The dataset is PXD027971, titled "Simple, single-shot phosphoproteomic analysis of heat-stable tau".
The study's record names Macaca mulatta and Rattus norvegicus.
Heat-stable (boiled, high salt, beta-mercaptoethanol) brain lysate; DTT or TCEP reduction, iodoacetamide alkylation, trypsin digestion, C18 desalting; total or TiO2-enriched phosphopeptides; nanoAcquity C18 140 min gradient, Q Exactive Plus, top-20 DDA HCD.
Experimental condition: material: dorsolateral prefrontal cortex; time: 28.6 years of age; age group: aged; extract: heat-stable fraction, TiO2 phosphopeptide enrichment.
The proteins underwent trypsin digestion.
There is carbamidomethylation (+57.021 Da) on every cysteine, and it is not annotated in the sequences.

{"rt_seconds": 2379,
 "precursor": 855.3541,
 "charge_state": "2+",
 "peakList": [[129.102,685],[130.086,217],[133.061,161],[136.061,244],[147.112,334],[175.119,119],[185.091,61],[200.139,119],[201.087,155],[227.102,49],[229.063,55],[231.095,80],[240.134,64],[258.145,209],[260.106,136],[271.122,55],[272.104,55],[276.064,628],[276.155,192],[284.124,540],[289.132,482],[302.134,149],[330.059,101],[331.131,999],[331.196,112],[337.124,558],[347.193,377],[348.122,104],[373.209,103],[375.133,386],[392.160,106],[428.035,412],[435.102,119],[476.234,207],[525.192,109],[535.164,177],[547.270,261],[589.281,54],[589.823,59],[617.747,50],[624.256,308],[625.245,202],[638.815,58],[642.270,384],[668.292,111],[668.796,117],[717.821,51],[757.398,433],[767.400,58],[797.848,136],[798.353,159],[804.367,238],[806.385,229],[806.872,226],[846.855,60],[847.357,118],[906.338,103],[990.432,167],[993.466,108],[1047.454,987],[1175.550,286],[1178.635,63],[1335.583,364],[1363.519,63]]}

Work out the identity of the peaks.
y1-H2O 129.102; y1-NH3 130.086; y1 147.112; y2-H2O 258.145; b2 276.064; y2 276.155; y3 347.193; b3 375.133; y4 476.234; b4 535.164; y5 547.270; b12++ 617.747; y13++ 668.292; y13++ M+1 668.796; y14++ 717.821; y15++ 797.848; y15++ M+1 798.353; y8 804.367; p-NH3++ 846.855; p-NH3++ M+1 847.357; b8 906.338; y10 990.432; y11 1047.454; y12 1175.550; y13 1335.583; b13 1363.519

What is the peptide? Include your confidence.
  DCVCKGGEGAEAEAEK - 90%

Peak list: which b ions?
b2, b3, b4, b8, b12 and b13.

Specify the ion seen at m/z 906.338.
The peak at m/z 906.338 is the ion b8, which here means the first 8 residues (DCVCKGGE), charge 1+.

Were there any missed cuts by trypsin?
Yes; the enzyme missed 1, after K5.